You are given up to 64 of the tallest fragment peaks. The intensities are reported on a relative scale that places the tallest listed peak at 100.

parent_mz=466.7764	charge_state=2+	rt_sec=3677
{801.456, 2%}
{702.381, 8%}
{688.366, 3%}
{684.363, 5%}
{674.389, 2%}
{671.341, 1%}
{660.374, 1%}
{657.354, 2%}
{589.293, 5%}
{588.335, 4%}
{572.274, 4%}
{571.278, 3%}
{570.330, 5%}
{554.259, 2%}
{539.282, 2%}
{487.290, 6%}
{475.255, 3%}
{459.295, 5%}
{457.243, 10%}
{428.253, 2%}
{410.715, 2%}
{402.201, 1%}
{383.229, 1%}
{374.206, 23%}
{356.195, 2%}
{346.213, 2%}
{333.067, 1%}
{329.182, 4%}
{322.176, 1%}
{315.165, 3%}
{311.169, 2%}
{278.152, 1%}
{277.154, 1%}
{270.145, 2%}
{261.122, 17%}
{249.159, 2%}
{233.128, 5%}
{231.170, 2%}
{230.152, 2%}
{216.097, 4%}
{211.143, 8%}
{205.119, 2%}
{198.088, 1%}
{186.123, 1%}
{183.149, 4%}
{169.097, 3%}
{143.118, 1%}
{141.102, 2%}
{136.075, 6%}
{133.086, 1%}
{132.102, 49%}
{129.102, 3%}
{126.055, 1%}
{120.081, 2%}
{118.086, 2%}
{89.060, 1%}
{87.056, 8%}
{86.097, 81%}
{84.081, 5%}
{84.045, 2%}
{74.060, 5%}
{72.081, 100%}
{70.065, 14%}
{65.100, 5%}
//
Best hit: IPYITNVL
P(correct): 99%
Modified residues: none
Calculated mass: 931.5379 Da
Mass error: +0.4 ppm
Matched intensity: 85%
Backbone bonds with an ion: 6 of 7
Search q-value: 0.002
Source protein: Clathrin heavy chain 1 (CLTC, Q00610)
Organism: Homo sapiens
Measured neutral mass: 931.538 Da
Assignments: 132.102 y1, 231.170 y2, 211.143 b2, 374.206 b3, 487.290 b4, 588.335 b5, 702.381 b6, 801.456 b7, 428.253 y4-H2O, 356.195 b3-H2O, 570.330 b5-H2O, 684.363 b6-H2O, 183.149 a2, 346.213 a3, 459.295 a4, 674.389 a6, 198.088 internal-TN-H2O, 216.097 internal-TN, 233.128 internal-PY-CO, 249.159 internal-YI-CO, 261.122 internal-PY, 277.154 internal-YI, 311.169 internal-ITN-H2O, 315.165 internal-TNV, 329.182 internal-ITN, 475.255 internal-PYIT, 589.293 internal-PYITN, 688.366 internal-PYITNV, 70.065 P immonium, 72.081 V immonium, 74.060 T immonium, 86.097 L/I immonium, 87.056 N immonium, 136.075 Y immonium

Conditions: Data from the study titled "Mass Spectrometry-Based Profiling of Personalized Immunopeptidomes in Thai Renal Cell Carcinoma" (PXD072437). Sample: Homo sapiens. Immunopeptidomes of renal cell carcinoma tumours from 13 patients were profiled to find tumour-specific HLA class I ligands and neoantigens. Patient exome sequencing gave personalised protein databases. Peptides were identified by database search and de novo sequencing, and each tumour's peptides were fractionated and run as a fraction series. The sample: material: kidney tumour tissue; clinical group: renal cell carcinoma; extract: HLA class I immunopeptides (W6/32 immunoprecipitation); fraction: 7. Enzyme: none (no digestion step). Instrument = Q Exactive HF.